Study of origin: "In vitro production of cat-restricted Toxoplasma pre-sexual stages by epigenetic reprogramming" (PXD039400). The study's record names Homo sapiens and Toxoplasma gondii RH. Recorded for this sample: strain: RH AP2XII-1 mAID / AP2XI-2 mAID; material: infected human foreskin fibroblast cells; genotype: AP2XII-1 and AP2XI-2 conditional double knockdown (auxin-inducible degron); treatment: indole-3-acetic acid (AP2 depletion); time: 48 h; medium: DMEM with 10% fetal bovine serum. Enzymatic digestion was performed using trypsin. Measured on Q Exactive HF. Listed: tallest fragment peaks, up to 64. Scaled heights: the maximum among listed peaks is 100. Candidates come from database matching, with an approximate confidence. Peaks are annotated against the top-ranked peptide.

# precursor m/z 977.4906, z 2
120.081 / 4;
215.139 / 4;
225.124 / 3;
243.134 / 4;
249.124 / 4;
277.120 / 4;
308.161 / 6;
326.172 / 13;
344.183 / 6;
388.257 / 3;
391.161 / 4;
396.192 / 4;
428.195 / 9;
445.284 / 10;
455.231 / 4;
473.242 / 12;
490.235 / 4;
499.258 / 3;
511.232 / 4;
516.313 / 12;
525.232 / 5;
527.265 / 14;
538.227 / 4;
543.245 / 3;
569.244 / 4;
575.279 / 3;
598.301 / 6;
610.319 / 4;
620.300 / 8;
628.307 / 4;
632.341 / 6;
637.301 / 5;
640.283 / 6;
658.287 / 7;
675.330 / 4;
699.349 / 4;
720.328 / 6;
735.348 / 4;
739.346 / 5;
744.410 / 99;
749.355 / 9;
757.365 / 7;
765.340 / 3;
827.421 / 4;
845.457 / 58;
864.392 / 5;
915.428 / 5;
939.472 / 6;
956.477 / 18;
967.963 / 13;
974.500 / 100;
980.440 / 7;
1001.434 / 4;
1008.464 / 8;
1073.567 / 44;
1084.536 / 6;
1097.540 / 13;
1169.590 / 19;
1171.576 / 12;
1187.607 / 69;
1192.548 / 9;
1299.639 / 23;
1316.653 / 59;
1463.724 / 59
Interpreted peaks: y4 at 388.257, y6 +AG at 516.313, y8 +PM at 744.410, y9 +T at 845.457, y10 +E at 974.500, y11 +V at 1073.567, y12 +N at 1187.607, y13 +E at 1316.653, y14 +F at 1463.724, b2 +EL at 243.134, b3 +T at 344.183, y12-H2O at 1169.590, y13-NH3 at 1299.639, b2-H2O at 225.124, b3-H2O at 326.172, b4-H2O at 473.242, b6-H2O at 749.355, b10-H2O at 1192.548, a2 at 215.139, internal TF at 249.124, internal FE at 277.120, internal FEN at 391.161, internal TFF at 396.192, internal PMAGA at 428.195, internal FENV at 490.235, internal TFFE at 525.232, internal PMAGAV at 527.265, internal FFEN at 538.227, imm F at 120.081
Peptide call: ELTFFENVETPMAGAVAK
Estimated confidence: very strong
PTMs: none
Precursor error: +5.8 ppm
Cleavages seen: 11 of 17
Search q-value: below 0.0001
Precursor neutral mass: 1952.967 Da
Order not shown by the fragments: E1-L2, P11-M12, A13-G14, A15-K18